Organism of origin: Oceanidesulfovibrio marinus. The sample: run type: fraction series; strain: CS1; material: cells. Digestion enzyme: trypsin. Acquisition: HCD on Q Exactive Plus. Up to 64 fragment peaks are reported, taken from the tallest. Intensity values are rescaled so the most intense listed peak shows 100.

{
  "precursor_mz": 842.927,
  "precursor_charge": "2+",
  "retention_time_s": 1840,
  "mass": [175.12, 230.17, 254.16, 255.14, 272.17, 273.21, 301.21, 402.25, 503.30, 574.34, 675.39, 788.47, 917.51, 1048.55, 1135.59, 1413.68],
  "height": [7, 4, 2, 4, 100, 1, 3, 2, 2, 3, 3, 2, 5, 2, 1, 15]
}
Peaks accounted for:
- y(1), 175.12
- y(2), 272.17
- b(1), 301.21
- b(2), 402.25
- b(3), 503.30
- b(4), 574.34
- b(5), 675.39
- b(6), 788.47
- b(7), 917.51
- b(8), 1048.55
- b(9), 1135.59
- b(11), 1413.68
- y(2)-H2O, 254.16
- y(2)-NH3, 255.14
- a(1), 273.21
- cleaved tag, 230.17
Peptide matches:
1) (tmt)-ATTATLEMSYDPR, probability 0.99
PTMs: a TMT 6/10/11-plex tag on the N-terminus
Elemental formula: C69[13C]4H118N17[15N]O25S
Share of listed intensity explained: 100%
Cleavages seen: 11 of 12
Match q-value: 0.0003
From protein: Uncharacterized protein (DQK91_08585, A0A6P1ZIJ4)
Precursor neutral mass: 1683.839 Da
Stretches of unproven order: Y10-D11